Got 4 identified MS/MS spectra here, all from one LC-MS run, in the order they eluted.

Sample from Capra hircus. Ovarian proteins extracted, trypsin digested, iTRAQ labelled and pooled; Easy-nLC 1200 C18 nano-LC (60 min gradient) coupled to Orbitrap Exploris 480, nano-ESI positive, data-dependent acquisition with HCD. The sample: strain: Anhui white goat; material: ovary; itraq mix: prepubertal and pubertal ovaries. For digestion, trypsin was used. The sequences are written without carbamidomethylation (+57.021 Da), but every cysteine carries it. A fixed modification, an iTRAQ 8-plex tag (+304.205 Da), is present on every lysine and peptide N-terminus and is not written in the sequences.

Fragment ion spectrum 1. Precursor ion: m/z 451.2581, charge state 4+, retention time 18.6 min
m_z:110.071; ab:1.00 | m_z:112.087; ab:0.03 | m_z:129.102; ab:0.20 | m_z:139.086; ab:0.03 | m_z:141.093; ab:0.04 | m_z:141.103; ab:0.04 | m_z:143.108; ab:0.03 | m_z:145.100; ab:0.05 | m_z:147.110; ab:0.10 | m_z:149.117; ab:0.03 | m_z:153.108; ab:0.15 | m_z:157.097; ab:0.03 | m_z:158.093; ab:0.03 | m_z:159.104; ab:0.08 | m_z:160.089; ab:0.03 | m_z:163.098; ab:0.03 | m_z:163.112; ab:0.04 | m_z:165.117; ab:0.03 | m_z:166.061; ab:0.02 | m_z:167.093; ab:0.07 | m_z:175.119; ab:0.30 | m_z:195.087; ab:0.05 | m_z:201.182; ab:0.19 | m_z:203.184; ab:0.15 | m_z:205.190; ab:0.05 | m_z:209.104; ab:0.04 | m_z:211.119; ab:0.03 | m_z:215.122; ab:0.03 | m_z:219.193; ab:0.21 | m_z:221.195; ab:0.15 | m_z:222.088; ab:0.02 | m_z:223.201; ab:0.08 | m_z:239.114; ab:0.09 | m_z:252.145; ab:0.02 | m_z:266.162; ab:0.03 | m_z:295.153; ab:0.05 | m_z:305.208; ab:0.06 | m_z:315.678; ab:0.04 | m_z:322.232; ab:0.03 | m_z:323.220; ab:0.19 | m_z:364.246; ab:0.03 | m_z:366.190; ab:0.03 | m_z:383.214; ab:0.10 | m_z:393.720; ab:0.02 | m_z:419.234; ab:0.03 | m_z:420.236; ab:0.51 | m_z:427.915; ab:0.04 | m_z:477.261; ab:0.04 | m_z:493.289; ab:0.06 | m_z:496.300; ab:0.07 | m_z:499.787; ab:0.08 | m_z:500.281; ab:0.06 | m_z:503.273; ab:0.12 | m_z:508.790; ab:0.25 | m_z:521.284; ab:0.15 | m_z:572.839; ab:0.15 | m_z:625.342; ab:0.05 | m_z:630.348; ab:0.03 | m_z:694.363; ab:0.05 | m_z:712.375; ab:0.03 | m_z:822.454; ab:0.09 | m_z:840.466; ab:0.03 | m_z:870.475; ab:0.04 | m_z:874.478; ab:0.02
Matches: {"DTHKSEIAHR": "99%"}
Explained intensity: 50%
Annotation:
m_z:110.071; ab:1.00; assignment:immonium H | m_z:112.087; ab:0.03; assignment:immonium R-NH3 | m_z:129.102; ab:0.20; assignment:? | m_z:139.086; ab:0.03; assignment:? | m_z:141.093; ab:0.04; assignment:? | m_z:141.103; ab:0.04; assignment:? | m_z:143.108; ab:0.03; assignment:? | m_z:145.100; ab:0.05; assignment:? | m_z:147.110; ab:0.10; assignment:? | m_z:149.117; ab:0.03; assignment:? | m_z:153.108; ab:0.15; assignment:? | m_z:157.097; ab:0.03; assignment:? | m_z:158.093; ab:0.03; assignment:y1-NH3 | m_z:159.104; ab:0.08; assignment:? | m_z:160.089; ab:0.03; assignment:? | m_z:163.098; ab:0.03; assignment:? | m_z:163.112; ab:0.04; assignment:? | m_z:165.117; ab:0.03; assignment:? | m_z:166.061; ab:0.02; assignment:? | m_z:167.093; ab:0.07; assignment:? | m_z:175.119; ab:0.30; assignment:y1 | m_z:195.087; ab:0.05; assignment:? | m_z:201.182; ab:0.19; assignment:? | m_z:203.184; ab:0.15; assignment:? | m_z:205.190; ab:0.05; assignment:? | m_z:209.104; ab:0.04; assignment:internal AH | m_z:211.119; ab:0.03; assignment:internal TH-CO | m_z:215.122; ab:0.03; assignment:? | m_z:219.193; ab:0.21; assignment:? | m_z:221.195; ab:0.15; assignment:? | m_z:222.088; ab:0.02; assignment:? | m_z:223.201; ab:0.08; assignment:? | m_z:239.114; ab:0.09; assignment:internal TH | m_z:252.145; ab:0.02; assignment:? | m_z:266.162; ab:0.03; assignment:? | m_z:295.153; ab:0.05; assignment:y2-NH3 | m_z:305.208; ab:0.06; assignment:? | m_z:315.678; ab:0.04; assignment:? | m_z:322.232; ab:0.03; assignment:? | m_z:323.220; ab:0.19; assignment:? | m_z:364.246; ab:0.03; assignment:? | m_z:366.190; ab:0.03; assignment:y3-NH3 | m_z:383.214; ab:0.10; assignment:y3 | m_z:393.720; ab:0.02; assignment:? | m_z:419.234; ab:0.03; assignment:? | m_z:420.236; ab:0.51; assignment:b1 | m_z:427.915; ab:0.04; assignment:y8³⁺ | m_z:477.261; ab:0.04; assignment:? | m_z:493.289; ab:0.06; assignment:a2 | m_z:496.300; ab:0.07; assignment:y4 | m_z:499.787; ab:0.08; assignment:? | m_z:500.281; ab:0.06; assignment:? | m_z:503.273; ab:0.12; assignment:b2-H2O | m_z:508.790; ab:0.25; assignment:? | m_z:521.284; ab:0.15; assignment:b2 | m_z:572.839; ab:0.15; assignment:y7²⁺ | m_z:625.342; ab:0.05; assignment:y5 | m_z:630.348; ab:0.03; assignment:a3 | m_z:694.363; ab:0.05; assignment:y6-H2O | m_z:712.375; ab:0.03; assignment:y6 | m_z:822.454; ab:0.09; assignment:? | m_z:840.466; ab:0.03; assignment:? | m_z:870.475; ab:0.04; assignment:? | m_z:874.478; ab:0.02; assignment:?

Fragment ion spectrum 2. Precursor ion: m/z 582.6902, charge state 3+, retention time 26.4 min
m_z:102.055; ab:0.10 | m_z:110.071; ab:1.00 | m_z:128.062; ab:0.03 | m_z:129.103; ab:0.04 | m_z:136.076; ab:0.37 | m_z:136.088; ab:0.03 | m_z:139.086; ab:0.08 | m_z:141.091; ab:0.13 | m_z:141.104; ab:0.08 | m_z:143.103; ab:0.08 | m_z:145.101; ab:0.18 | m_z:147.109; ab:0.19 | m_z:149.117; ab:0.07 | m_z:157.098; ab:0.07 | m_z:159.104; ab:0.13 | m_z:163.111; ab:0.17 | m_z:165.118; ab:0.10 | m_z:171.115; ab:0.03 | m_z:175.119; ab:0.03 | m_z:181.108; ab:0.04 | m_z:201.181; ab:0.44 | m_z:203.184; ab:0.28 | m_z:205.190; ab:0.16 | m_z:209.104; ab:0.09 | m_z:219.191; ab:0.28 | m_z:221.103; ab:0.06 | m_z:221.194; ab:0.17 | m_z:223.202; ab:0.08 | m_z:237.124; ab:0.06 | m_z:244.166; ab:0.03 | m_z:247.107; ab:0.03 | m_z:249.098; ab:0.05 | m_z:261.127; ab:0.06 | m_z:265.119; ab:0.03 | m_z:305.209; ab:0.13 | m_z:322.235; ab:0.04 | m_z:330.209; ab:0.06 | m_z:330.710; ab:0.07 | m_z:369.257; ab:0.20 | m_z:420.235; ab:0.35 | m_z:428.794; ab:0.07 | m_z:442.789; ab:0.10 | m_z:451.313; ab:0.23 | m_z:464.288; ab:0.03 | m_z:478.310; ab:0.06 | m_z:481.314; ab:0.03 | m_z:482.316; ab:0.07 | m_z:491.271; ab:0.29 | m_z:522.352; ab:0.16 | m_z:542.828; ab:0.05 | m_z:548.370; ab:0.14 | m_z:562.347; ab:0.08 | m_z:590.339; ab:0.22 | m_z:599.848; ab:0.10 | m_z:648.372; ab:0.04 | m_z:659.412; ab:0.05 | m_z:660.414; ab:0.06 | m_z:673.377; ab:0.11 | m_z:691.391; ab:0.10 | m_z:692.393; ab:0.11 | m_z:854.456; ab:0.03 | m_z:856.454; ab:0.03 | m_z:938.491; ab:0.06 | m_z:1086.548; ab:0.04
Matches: {"KFAENPK": "90%"}
Explained intensity: 15%
Annotation:
m_z:102.055; ab:0.10; assignment:immonium E | m_z:110.071; ab:1.00; assignment:? | m_z:128.062; ab:0.03; assignment:? | m_z:129.103; ab:0.04; assignment:? | m_z:136.076; ab:0.37; assignment:? | m_z:136.088; ab:0.03; assignment:? | m_z:139.086; ab:0.08; assignment:? | m_z:141.091; ab:0.13; assignment:? | m_z:141.104; ab:0.08; assignment:? | m_z:143.103; ab:0.08; assignment:? | m_z:145.101; ab:0.18; assignment:? | m_z:147.109; ab:0.19; assignment:? | m_z:149.117; ab:0.07; assignment:? | m_z:157.098; ab:0.07; assignment:? | m_z:159.104; ab:0.13; assignment:? | m_z:163.111; ab:0.17; assignment:? | m_z:165.118; ab:0.10; assignment:? | m_z:171.115; ab:0.03; assignment:? | m_z:175.119; ab:0.03; assignment:? | m_z:181.108; ab:0.04; assignment:? | m_z:201.181; ab:0.44; assignment:? | m_z:203.184; ab:0.28; assignment:? | m_z:205.190; ab:0.16; assignment:? | m_z:209.104; ab:0.09; assignment:? | m_z:219.191; ab:0.28; assignment:? | m_z:221.103; ab:0.06; assignment:? | m_z:221.194; ab:0.17; assignment:? | m_z:223.202; ab:0.08; assignment:? | m_z:237.124; ab:0.06; assignment:? | m_z:244.166; ab:0.03; assignment:? | m_z:247.107; ab:0.03; assignment:? | m_z:249.098; ab:0.05; assignment:? | m_z:261.127; ab:0.06; assignment:? | m_z:265.119; ab:0.03; assignment:? | m_z:305.209; ab:0.13; assignment:cleaved tag | m_z:322.235; ab:0.04; assignment:? | m_z:330.209; ab:0.06; assignment:? | m_z:330.710; ab:0.07; assignment:? | m_z:369.257; ab:0.20; assignment:b1²⁺ | m_z:420.235; ab:0.35; assignment:? | m_z:428.794; ab:0.07; assignment:? | m_z:442.789; ab:0.10; assignment:b2²⁺ | m_z:451.313; ab:0.23; assignment:y1 | m_z:464.288; ab:0.03; assignment:? | m_z:478.310; ab:0.06; assignment:b3²⁺ | m_z:481.314; ab:0.03; assignment:? | m_z:482.316; ab:0.07; assignment:? | m_z:491.271; ab:0.29; assignment:? | m_z:522.352; ab:0.16; assignment:? | m_z:542.828; ab:0.05; assignment:b4²⁺ | m_z:548.370; ab:0.14; assignment:y2 | m_z:562.347; ab:0.08; assignment:? | m_z:590.339; ab:0.22; assignment:? | m_z:599.848; ab:0.10; assignment:b5²⁺ | m_z:648.372; ab:0.04; assignment:b6²⁺ | m_z:659.412; ab:0.05; assignment:? | m_z:660.414; ab:0.06; assignment:? | m_z:673.377; ab:0.11; assignment:? | m_z:691.391; ab:0.10; assignment:? | m_z:692.393; ab:0.11; assignment:? | m_z:854.456; ab:0.03; assignment:? | m_z:856.454; ab:0.03; assignment:? | m_z:938.491; ab:0.06; assignment:? | m_z:1086.548; ab:0.04; assignment:?

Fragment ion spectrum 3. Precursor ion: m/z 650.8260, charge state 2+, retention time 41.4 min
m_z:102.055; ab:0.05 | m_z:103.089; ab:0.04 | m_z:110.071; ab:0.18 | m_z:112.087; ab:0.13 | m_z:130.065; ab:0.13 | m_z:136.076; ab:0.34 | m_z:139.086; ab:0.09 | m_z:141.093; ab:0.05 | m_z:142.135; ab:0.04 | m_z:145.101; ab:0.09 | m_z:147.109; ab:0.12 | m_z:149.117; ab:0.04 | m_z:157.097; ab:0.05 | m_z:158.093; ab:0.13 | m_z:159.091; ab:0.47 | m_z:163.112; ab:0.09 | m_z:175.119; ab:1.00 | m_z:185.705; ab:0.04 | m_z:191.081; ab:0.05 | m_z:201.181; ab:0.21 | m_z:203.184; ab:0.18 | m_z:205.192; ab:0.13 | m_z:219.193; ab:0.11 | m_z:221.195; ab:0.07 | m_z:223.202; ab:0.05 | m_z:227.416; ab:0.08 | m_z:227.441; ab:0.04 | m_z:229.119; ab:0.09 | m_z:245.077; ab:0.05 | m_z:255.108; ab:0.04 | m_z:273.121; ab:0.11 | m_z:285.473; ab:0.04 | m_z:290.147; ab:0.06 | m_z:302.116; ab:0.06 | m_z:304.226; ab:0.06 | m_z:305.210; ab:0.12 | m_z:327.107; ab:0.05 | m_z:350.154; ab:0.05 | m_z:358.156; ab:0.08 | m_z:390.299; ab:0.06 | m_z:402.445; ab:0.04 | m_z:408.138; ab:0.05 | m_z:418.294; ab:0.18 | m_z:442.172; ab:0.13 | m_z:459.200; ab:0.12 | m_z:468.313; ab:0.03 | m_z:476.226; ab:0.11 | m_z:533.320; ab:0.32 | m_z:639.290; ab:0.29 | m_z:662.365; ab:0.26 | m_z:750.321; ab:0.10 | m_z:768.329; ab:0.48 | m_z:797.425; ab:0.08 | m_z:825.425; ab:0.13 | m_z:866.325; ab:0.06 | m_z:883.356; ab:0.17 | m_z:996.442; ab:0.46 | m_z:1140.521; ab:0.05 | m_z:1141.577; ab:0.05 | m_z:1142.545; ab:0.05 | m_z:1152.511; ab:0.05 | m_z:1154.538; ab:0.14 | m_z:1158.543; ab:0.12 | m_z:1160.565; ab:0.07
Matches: {"LDEYWDR": "99%"}
Explained intensity: 57%
Annotation:
m_z:102.055; ab:0.05; assignment:immonium E | m_z:103.089; ab:0.04; assignment:? | m_z:110.071; ab:0.18; assignment:? | m_z:112.087; ab:0.13; assignment:immonium R-NH3 | m_z:130.065; ab:0.13; assignment:? | m_z:136.076; ab:0.34; assignment:immonium Y | m_z:139.086; ab:0.09; assignment:? | m_z:141.093; ab:0.05; assignment:? | m_z:142.135; ab:0.04; assignment:? | m_z:145.101; ab:0.09; assignment:? | m_z:147.109; ab:0.12; assignment:? | m_z:149.117; ab:0.04; assignment:? | m_z:157.097; ab:0.05; assignment:? | m_z:158.093; ab:0.13; assignment:y1-NH3 | m_z:159.091; ab:0.47; assignment:immonium W | m_z:163.112; ab:0.09; assignment:? | m_z:175.119; ab:1.00; assignment:y1 | m_z:185.705; ab:0.04; assignment:? | m_z:191.081; ab:0.05; assignment:? | m_z:201.181; ab:0.21; assignment:? | m_z:203.184; ab:0.18; assignment:? | m_z:205.192; ab:0.13; assignment:? | m_z:219.193; ab:0.11; assignment:? | m_z:221.195; ab:0.07; assignment:? | m_z:223.202; ab:0.05; assignment:? | m_z:227.416; ab:0.08; assignment:? | m_z:227.441; ab:0.04; assignment:? | m_z:229.119; ab:0.09; assignment:? | m_z:245.077; ab:0.05; assignment:internal DE | m_z:255.108; ab:0.04; assignment:? | m_z:273.121; ab:0.11; assignment:y2-NH3 | m_z:285.473; ab:0.04; assignment:? | m_z:290.147; ab:0.06; assignment:y2 | m_z:302.116; ab:0.06; assignment:? | m_z:304.226; ab:0.06; assignment:? | m_z:305.210; ab:0.12; assignment:cleaved tag | m_z:327.107; ab:0.05; assignment:? | m_z:350.154; ab:0.05; assignment:? | m_z:358.156; ab:0.08; assignment:? | m_z:390.299; ab:0.06; assignment:a1 | m_z:402.445; ab:0.04; assignment:? | m_z:408.138; ab:0.05; assignment:internal DEY | m_z:418.294; ab:0.18; assignment:b1 | m_z:442.172; ab:0.13; assignment:? | m_z:459.200; ab:0.12; assignment:y3-NH3 | m_z:468.313; ab:0.03; assignment:? | m_z:476.226; ab:0.11; assignment:y3 | m_z:533.320; ab:0.32; assignment:b2 | m_z:639.290; ab:0.29; assignment:y4 | m_z:662.365; ab:0.26; assignment:b3 | m_z:750.321; ab:0.10; assignment:y5-H2O | m_z:768.329; ab:0.48; assignment:y5 | m_z:797.425; ab:0.08; assignment:? | m_z:825.425; ab:0.13; assignment:b4 | m_z:866.325; ab:0.06; assignment:y6-NH3 | m_z:883.356; ab:0.17; assignment:y6 | m_z:996.442; ab:0.46; assignment:? | m_z:1140.521; ab:0.05; assignment:? | m_z:1141.577; ab:0.05; assignment:? | m_z:1142.545; ab:0.05; assignment:? | m_z:1152.511; ab:0.05; assignment:? | m_z:1154.538; ab:0.14; assignment:? | m_z:1158.543; ab:0.12; assignment:? | m_z:1160.565; ab:0.07; assignment:?

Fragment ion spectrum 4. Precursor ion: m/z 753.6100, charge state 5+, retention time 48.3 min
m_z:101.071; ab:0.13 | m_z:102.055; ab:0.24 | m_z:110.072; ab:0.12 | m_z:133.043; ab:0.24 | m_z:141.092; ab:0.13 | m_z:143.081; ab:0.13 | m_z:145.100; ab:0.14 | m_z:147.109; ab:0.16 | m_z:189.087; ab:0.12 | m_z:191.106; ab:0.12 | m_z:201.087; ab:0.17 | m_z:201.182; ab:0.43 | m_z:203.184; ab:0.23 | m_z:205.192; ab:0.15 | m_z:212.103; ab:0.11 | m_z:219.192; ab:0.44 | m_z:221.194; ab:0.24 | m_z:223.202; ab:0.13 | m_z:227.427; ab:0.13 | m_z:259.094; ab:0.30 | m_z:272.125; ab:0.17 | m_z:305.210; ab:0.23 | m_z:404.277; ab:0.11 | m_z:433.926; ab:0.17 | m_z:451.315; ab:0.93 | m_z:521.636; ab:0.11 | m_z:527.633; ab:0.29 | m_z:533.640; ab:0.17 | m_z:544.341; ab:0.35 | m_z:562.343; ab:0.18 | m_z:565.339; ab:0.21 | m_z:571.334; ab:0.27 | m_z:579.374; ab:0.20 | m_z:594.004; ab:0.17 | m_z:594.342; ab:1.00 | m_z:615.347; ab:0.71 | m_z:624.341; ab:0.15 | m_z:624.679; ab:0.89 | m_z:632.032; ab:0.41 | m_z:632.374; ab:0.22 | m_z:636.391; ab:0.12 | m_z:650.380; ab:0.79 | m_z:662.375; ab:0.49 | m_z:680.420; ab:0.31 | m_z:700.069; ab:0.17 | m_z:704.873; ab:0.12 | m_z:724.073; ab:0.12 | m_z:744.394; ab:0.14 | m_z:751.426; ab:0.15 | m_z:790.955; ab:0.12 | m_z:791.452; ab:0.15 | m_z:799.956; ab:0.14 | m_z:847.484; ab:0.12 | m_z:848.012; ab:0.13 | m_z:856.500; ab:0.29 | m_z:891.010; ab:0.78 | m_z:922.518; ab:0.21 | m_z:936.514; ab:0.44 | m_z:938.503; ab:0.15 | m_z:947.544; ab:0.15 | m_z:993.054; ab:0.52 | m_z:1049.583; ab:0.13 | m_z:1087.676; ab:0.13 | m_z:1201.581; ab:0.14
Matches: {"VNKHPDPTTLCLIAAEAGLSEEETQK": "90%"}
Explained intensity: 53%; From protein: Homeodomain-only protein (HOPX, A0A452DR05)
Annotation:
m_z:101.071; ab:0.13; assignment:immonium Q | m_z:102.055; ab:0.24; assignment:immonium E | m_z:110.072; ab:0.12; assignment:immonium H | m_z:133.043; ab:0.24; assignment:immonium C(cam) | m_z:141.092; ab:0.13; assignment:? | m_z:143.081; ab:0.13; assignment:internal AA | m_z:145.100; ab:0.14; assignment:? | m_z:147.109; ab:0.16; assignment:? | m_z:189.087; ab:0.12; assignment:? | m_z:191.106; ab:0.12; assignment:? | m_z:201.087; ab:0.17; assignment:internal AE | m_z:201.182; ab:0.43; assignment:? | m_z:203.184; ab:0.23; assignment:? | m_z:205.192; ab:0.15; assignment:? | m_z:212.103; ab:0.11; assignment:? | m_z:219.192; ab:0.44; assignment:? | m_z:221.194; ab:0.24; assignment:? | m_z:223.202; ab:0.13; assignment:? | m_z:227.427; ab:0.13; assignment:? | m_z:259.094; ab:0.30; assignment:internal EE | m_z:272.125; ab:0.17; assignment:internal AAE | m_z:305.210; ab:0.23; assignment:cleaved tag | m_z:404.277; ab:0.11; assignment:b1 | m_z:433.926; ab:0.17; assignment:b6³⁺ | m_z:451.315; ab:0.93; assignment:y1 | m_z:521.636; ab:0.11; assignment:? | m_z:527.633; ab:0.29; assignment:? | m_z:533.640; ab:0.17; assignment:b9³⁺ | m_z:544.341; ab:0.35; assignment:b4²⁺ | m_z:562.343; ab:0.18; assignment:y2-NH3 | m_z:565.339; ab:0.21; assignment:? | m_z:571.334; ab:0.27; assignment:b10³⁺ | m_z:579.374; ab:0.20; assignment:y2 | m_z:594.004; ab:0.17; assignment:? | m_z:594.342; ab:1.00; assignment:? | m_z:615.347; ab:0.71; assignment:? | m_z:624.341; ab:0.15; assignment:? | m_z:624.679; ab:0.89; assignment:b11³⁺ | m_z:632.032; ab:0.41; assignment:? | m_z:632.374; ab:0.22; assignment:? | m_z:636.391; ab:0.12; assignment:? | m_z:650.380; ab:0.79; assignment:b6²⁺ | m_z:662.375; ab:0.49; assignment:b12³⁺ | m_z:680.420; ab:0.31; assignment:y3 | m_z:700.069; ab:0.17; assignment:b13³⁺ | m_z:704.873; ab:0.12; assignment:? | m_z:724.073; ab:0.12; assignment:? | m_z:744.394; ab:0.14; assignment:? | m_z:751.426; ab:0.15; assignment:? | m_z:790.955; ab:0.12; assignment:b9-H2O²⁺ | m_z:791.452; ab:0.15; assignment:y4-H2O | m_z:799.956; ab:0.14; assignment:b9²⁺ | m_z:847.484; ab:0.12; assignment:b10-H2O²⁺ | m_z:848.012; ab:0.13; assignment:? | m_z:856.500; ab:0.29; assignment:b10²⁺ | m_z:891.010; ab:0.78; assignment:? | m_z:922.518; ab:0.21; assignment:? | m_z:936.514; ab:0.44; assignment:b11²⁺ | m_z:938.503; ab:0.15; assignment:y5 | m_z:947.544; ab:0.15; assignment:? | m_z:993.054; ab:0.52; assignment:b12²⁺ | m_z:1049.583; ab:0.13; assignment:b13²⁺ | m_z:1087.676; ab:0.13; assignment:b4 | m_z:1201.581; ab:0.14; assignment:?